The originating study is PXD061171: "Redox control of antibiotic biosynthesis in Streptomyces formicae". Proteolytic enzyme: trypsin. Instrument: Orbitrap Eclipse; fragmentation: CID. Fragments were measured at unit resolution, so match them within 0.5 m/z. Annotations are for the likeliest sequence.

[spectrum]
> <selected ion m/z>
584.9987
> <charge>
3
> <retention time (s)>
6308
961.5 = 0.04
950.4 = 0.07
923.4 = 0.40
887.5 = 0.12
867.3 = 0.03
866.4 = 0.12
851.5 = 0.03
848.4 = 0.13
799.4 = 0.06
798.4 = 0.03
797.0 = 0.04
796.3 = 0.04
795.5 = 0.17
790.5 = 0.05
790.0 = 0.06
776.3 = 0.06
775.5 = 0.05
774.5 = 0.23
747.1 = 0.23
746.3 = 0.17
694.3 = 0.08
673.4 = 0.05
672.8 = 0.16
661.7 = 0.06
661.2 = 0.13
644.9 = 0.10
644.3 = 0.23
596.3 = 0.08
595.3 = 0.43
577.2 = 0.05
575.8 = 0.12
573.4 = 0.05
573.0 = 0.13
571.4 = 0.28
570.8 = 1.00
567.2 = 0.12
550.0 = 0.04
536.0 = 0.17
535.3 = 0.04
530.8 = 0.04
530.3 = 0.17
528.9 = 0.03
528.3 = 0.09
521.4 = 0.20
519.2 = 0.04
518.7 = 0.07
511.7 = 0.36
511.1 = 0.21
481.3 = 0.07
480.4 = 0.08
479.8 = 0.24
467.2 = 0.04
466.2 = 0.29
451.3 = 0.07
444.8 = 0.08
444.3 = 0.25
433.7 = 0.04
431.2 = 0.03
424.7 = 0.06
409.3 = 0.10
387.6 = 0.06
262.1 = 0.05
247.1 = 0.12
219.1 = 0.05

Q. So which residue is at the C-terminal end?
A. That is arginine (R).

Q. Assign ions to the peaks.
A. 262.1 y2, 409.3 y3, 466.2 y4, 595.3 y5, 694.3 y6, 795.5 y7, 866.4 y8, 433.7 y8 2+, 774.5 b5, 887.5 b6, 479.8 b7 2+, 530.3 b8 2+, 644.3 b10 2+, 672.8 b11 2+, 746.3 b12 2+, 790.0 b13 2+, 577.2 y5-H2O, 848.4 y8-H2O, 961.5 y9-H2O, 528.3 b3-H2O, 521.4 b8-H2O 2+, 570.8 b9-H2O 2+, 467.2 y4 iso1, 596.3 y5 iso1, 775.5 b5 iso1, 796.3 y7 iso1, 867.3 y8 iso1

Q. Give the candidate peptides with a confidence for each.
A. [+304.2071]-IGADLIATVEGFSR
Reliability: high

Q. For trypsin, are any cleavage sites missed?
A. The peptide contains none.